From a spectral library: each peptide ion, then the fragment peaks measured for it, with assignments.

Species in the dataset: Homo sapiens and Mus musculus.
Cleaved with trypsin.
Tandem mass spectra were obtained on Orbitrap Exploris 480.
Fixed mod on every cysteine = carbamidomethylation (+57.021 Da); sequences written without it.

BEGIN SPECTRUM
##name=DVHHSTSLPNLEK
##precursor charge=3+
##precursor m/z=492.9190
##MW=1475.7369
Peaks
120.080 16.8%
129.102 81.6% y(1)-H2O
130.086 41.8% y(1)-NH3
131.117 50.1%
143.081 19.1%
147.112 74.3% y(1)
155.081 22.5%
173.091 100.0%
175.118 20.4%
187.107 49.7% a(2)
201.086 94.8%
212.102 56.9%
225.122 21.4%
242.149 27.8%
246.181 13.1%
258.110 12.7%
258.144 14.3% y(2)-H2O
260.196 22.4%
275.124 16.3%
298.139 26.7%
300.671 26.1% y(5)++
325.186 31.4% LPN internal
328.702 25.2%
338.134 14.7%
352.160 25.5% b(3)
364.658 17.0%
373.664 15.1% b(7)-H2O++
374.239 25.9%
389.239 17.2% y(3)
397.208 21.9%
402.244 6.6%
409.172 15.6%
428.231 25.4%
430.301 16.8%
454.228 16.7% PNLE internal
461.225 8.6% a(4)
489.220 19.7% b(4)
500.234 7.7%
503.281 35.2% y(4)
508.238 8.7%
510.292 7.4%
526.248 6.7%
540.229 6.6%
559.342 10.1%
576.252 11.8% b(5)
600.334 82.6% y(5)
610.279 6.9%
616.365 23.7%
643.387 5.8%
656.397 77.7%
659.290 9.0% b(6)-H2O
714.426 9.4%
727.404 10.4%
728.310 20.6%
745.408 64.5%
746.320 27.4% b(7)-H2O
764.330 8.6% b(7)
767.428 19.7%
785.438 24.3%
800.449 6.3% y(7)
856.438 31.3%
859.403 7.4% b(8)-H2O
873.465 16.5%
877.416 6.1% b(8)
END SPECTRUM
Confidence: 0.99

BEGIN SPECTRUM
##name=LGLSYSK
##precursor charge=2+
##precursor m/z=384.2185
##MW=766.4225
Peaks
120.081 20.0%
129.102 85.8% y(1)-H2O
130.086 47.7% y(1)-NH3
136.076 17.4% imm(Y)
143.118 17.2% a(2)
147.113 49.6% y(1)
171.113 35.4% b(2)
175.119 22.2%
186.124 20.5%
204.134 80.9%
220.119 27.9%
221.103 52.7%
234.145 24.4% y(2)
248.114 42.1%
249.098 100.0%
251.150 12.4%
255.145 16.5%
285.135 15.7%
317.218 26.6%
319.703 11.1%
361.198 21.3%
362.181 37.4%
369.225 14.9%
374.727 15.6%
388.256 29.6%
397.208 8.7% y(3)
403.231 6.3%
405.224 3.6%
432.235 32.8%
433.216 25.7%
442.277 4.0%
450.247 2.7%
482.309 13.6%
484.241 14.4% y(4)
501.340 21.4%
517.322 3.5%
529.310 13.7%
539.331 5.8%
540.289 6.3%
545.321 4.8%
586.329 2.2%
597.323 6.0% y(5)
602.343 3.8%
620.351 3.1%
630.358 19.8%
638.399 3.7%
640.342 11.3%
654.347 26.4% y(6)
733.421 1.2%
END SPECTRUM
Confidence: 0.99

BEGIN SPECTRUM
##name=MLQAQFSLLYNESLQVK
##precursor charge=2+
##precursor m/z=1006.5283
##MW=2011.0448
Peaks
120.080 51.1% imm(F)
129.102 36.0% y(1)-H2O
130.086 18.0% y(1)-NH3
136.075 100.0% imm(Y)
147.112 34.8% y(1)
159.091 23.2%
175.118 23.5%
183.148 13.2%
187.143 18.4%
199.179 31.8%
200.102 17.3%
201.122 30.4%
215.138 20.0%
217.136 21.9% a(2)
227.174 15.1%
229.117 19.8%
242.149 17.8%
243.132 15.4%
245.129 15.3% b(2)
258.143 22.8%
310.157 32.6%
311.135 9.6%
313.185 9.6% LQA internal
328.162 13.9% QAQ internal
340.185 12.7%
341.183 6.8%
355.233 12.0%
357.178 6.4%
357.211 20.8% y(3)-NH3
373.189 22.3% b(3)
405.212 7.9%
444.225 9.1% b(4)
463.213 6.9%
545.271 32.4%
574.359 9.3% y(5)
585.358 16.5%
598.289 9.9%
598.789 11.5%
605.363 9.5%
817.442 12.6% y(7)
837.408 6.8%
950.489 6.8%
951.496 6.8%
963.462 6.8% y(8)-NH3
980.499 20.4% y(8)
1009.517 14.1%
1092.506 8.1%
1093.595 14.0% y(9)
1121.599 16.5%
1140.581 8.2%
1195.570 9.6%
1206.682 7.3% y(10)
1212.590 7.2%
1252.632 17.9%
1293.703 16.2% y(11)
1311.609 7.6%
1351.705 6.3%
1363.666 6.6%
1426.725 8.7%
1427.733 9.0%
1440.769 17.4% y(12)
1466.718 8.3%
1467.615 6.7%
1639.862 8.7% y(14)
END SPECTRUM
Confidence: 0.99

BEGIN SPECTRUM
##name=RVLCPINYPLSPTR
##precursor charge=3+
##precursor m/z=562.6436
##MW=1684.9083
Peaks
120.081 38.4% b(2)-NH3++
129.102 35.2%
136.075 83.3% imm(Y)
143.081 21.9%
147.112 16.1%
159.091 27.6%
173.128 14.4% LS-CO internal
175.119 28.9% y(1)
183.149 53.0% PI-CO internal
199.107 13.7% PT internal
201.123 20.5% LS internal
211.144 11.1% PI internal
215.138 6.8%
227.102 9.9%
229.117 12.2%
248.160 5.7%
250.118 9.7%
251.151 11.3%
265.149 15.2% b(4)++
288.134 7.7%
316.129 4.6%
325.187 9.8% PIN internal
335.698 16.6% y(6)++
356.193 11.2% y(3)-NH3
356.221 18.9%
369.260 17.4% b(3)
373.220 11.5% y(3)
386.287 10.0%
433.722 6.0%
438.282 17.5%
443.227 8.4% y(4)-NH3
460.251 32.6% y(4)
501.299 6.9% a(4)
508.771 5.5% b(8)++
512.779 6.6%
522.303 5.7%
529.291 91.3% b(4)
564.768 7.2%
566.295 5.8%
573.335 26.3% y(5)
601.300 4.6%
653.362 5.5% y(6)-NH3
657.371 4.7%
670.388 100.0% y(6)
681.317 6.3%
685.365 19.0%
711.435 15.0% a(6)
725.429 5.2%
739.429 16.0% b(6)
798.452 15.8%
810.370 9.1%
825.473 9.7% a(7)
833.451 17.2% y(7)
836.442 4.5% b(7)-NH3
853.469 46.8% b(7)
866.434 7.4%
927.492 12.1%
930.472 5.6% y(8)-NH3
944.454 7.4%
947.493 32.0% y(8)
981.461 17.8%
988.538 20.2% a(8)
1016.537 5.7% b(8)
1128.530 8.3%
END SPECTRUM
Confidence: 0.99

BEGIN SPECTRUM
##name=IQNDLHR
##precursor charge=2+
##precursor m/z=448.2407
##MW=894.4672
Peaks
120.081 4.7%
129.102 12.6%
130.086 6.4%
131.081 12.8%
131.118 24.7%
136.075 100.0%
147.113 10.3%
158.092 8.5% y(1)-NH3
159.076 8.7%
175.119 55.1% y(1)
207.112 11.3%
208.097 4.5%
223.107 16.8%
225.123 7.1% b(2)-NH3
235.107 6.2%
242.149 9.1% b(2)
251.149 3.8%
252.145 3.6%
287.135 4.4%
295.151 6.2% y(2)-NH3
304.129 9.4%
304.161 21.8%
312.178 15.5% y(2)
360.028 5.4%
361.025 7.4%
362.026 19.1%
374.672 5.2%
382.693 13.0% y(6)-H2O++
383.185 18.4% y(6)-NH3++
408.235 3.4% y(3)-NH3
422.210 2.6%
425.262 28.4% y(3)
430.723 3.7%
433.203 8.0%
467.224 2.2%
482.199 2.3%
504.241 38.7%
523.262 1.7% y(4)-NH3
540.288 15.1% y(4)
550.272 2.2%
557.266 1.5%
558.252 1.8%
575.278 62.3%
582.249 2.5%
591.254 2.0%
624.311 1.3%
636.322 1.3% y(5)-H2O
637.307 8.1% y(5)-NH3
638.301 1.8%
649.336 2.1%
654.332 49.4% y(5)
665.300 2.2%
679.304 1.2%
706.346 4.2%
738.341 27.3%
747.355 1.6%
748.332 3.6%
764.380 4.4% y(6)-H2O
765.364 17.0% y(6)-NH3
782.390 26.6% y(6)
793.358 3.2%
807.362 3.2%
825.373 9.9%
835.356 1.9%
END SPECTRUM
Confidence: 0.99